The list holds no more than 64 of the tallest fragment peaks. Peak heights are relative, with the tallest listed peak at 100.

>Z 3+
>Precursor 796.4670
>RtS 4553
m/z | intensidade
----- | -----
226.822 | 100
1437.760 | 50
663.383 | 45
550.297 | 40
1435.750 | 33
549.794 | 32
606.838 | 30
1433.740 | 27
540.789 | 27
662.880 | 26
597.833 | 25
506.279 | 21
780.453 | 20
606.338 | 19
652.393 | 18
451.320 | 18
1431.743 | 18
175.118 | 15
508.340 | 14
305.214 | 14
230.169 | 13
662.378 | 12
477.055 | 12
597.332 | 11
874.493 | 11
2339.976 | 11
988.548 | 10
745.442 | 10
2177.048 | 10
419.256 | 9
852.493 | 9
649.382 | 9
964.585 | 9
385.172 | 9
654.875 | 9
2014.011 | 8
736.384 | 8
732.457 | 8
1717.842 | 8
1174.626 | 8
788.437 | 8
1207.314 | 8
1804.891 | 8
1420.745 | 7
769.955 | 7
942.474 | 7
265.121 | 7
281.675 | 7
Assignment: [+304.2071]-AVVNGEHSLLVLAGAGSGK[+304.2071]
ID confidence: 0.99
PTMs: a TMTpro tag on the N-terminus and a TMTpro tag on K19; Formula: C93[13C]14H181N25[15N]4O31; Calculated monoisotopic mass: 2386.3829 Da; Intensity explained: 32%; Measured neutral mass: 2386.379 Da; Order not shown by the fragments: A1-E6, V11-A13, G14-A15, G16-S17
Peaks accounted for: 305.214 is whole tag, 451.320 is y1, 506.279 is b7(2+), 508.340 is y2, 540.789 is b8-H2O(2+), 549.794 is b8(2+), 550.297 is b8(2+) 13C, 597.332 is b9-H2O(2+), 606.338 is b9(2+), 652.393 is y4, 662.880 is b10(2+), 780.453 is y6, 874.493 is b6

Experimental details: The enzyme used for digestion was trypsin. MS/MS acquired on Orbitrap Fusion Lumos.